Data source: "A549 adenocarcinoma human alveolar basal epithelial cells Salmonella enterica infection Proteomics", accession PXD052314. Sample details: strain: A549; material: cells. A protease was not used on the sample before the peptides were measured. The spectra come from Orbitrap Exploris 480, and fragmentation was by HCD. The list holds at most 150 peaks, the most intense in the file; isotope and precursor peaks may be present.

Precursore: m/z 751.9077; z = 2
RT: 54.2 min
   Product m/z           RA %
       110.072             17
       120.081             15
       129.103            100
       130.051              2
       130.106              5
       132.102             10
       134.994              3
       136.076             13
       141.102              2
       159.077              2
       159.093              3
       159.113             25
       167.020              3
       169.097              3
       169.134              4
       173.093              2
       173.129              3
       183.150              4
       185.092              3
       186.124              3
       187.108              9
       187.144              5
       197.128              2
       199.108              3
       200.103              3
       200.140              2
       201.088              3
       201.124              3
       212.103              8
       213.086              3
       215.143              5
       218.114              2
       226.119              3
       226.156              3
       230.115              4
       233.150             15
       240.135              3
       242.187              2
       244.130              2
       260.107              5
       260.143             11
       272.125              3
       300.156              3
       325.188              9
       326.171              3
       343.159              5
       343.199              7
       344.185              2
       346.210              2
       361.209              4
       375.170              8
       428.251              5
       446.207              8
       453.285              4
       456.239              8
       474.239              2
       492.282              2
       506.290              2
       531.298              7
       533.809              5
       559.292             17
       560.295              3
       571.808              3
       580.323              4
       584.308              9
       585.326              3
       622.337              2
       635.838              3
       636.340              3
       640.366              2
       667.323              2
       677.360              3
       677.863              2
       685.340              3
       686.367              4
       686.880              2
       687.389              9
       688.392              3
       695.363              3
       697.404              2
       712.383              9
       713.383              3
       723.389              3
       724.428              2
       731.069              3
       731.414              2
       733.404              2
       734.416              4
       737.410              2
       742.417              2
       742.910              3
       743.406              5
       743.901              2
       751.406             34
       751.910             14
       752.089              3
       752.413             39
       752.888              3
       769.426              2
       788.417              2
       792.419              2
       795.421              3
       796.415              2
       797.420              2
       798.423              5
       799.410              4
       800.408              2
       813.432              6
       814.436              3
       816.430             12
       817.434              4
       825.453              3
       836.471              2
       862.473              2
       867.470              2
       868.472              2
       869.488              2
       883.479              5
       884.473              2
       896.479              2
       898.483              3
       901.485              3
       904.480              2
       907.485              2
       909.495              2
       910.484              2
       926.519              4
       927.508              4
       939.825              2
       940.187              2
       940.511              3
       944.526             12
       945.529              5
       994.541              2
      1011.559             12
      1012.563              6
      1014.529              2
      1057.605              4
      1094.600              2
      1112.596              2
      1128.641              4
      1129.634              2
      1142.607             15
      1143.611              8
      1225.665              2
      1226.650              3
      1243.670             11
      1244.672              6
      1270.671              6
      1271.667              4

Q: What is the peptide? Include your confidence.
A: MKDAIKPNLMQTL (confident)

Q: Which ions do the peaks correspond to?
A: 132.102: y_1, 233.150: y_2, 260.143: b_2, 300.156: int. DAI, 325.188: int. PNL, 343.199: y_3-H2O, 344.185: y_3-NH3, 361.209: y_3, 375.170: b_3, 428.251: int. KDAI, 446.207: b_4, 453.285: int. IKPN, 474.239: y_4-H2O, 506.290: b_9++, 531.298: a_5, 559.292: b_5, 560.295: b_5 isotope, 571.808: b_10++, 622.337: y_11++, 635.838: b_11++, 636.340: b_11++ isotope, 677.360: b_12-H2O++, 677.863: b_12-H2O++ isotope, 685.340: int. PNLMQT, 686.367: b_12++, 687.389: b_6, 688.392: b_6 isotope, 742.910: precursor-H2O++, 743.406: precursor-H2O++ isotope, 751.910: precursor++, 798.423: y_7-H2O, 799.410: y_7-NH3, 800.408: y_7-NH3 isotope, 816.430: y_7, 817.434: y_7 isotope, 898.483: b_8, 926.519: y_8-H2O, 944.526: y_8, 945.529: y_8 isotope, 994.541: b_9-NH3, 1011.559: b_9, 1012.563: b_9 isotope, 1057.605: y_9, 1128.641: y_10, 1142.607: b_10, 1143.611: b_10 isotope, 1225.665: y_11-H2O, 1226.650: y_11-NH3, 1243.670: y_11, 1244.672: y_11 isotope, 1270.671: b_11, 1271.667: b_11 isotope

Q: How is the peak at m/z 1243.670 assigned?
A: m/z 1243.670, ion y_11, the last 11 residues (DAIKPNLMQTL), charge 1+.

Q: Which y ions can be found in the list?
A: y1, y2, y3, y7, y8, y9, y10 and y11.